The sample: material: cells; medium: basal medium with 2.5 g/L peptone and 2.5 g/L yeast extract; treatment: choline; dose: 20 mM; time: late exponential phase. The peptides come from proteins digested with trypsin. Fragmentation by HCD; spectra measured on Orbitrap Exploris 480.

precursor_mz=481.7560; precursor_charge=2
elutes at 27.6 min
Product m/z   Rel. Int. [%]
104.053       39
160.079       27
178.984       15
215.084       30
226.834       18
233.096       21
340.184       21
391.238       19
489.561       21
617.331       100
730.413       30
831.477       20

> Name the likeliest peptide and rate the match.
MTIPEIMK (0.99)

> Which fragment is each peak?
y3 391.238
y5 617.331
y6 730.413
y7 831.477
b2 233.096
b2-H2O 215.084
imm(M) 104.053

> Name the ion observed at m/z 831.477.
Assignment for m/z 831.477: y7, i.e. the last 7 residues (TIPEIMK), charge 1+.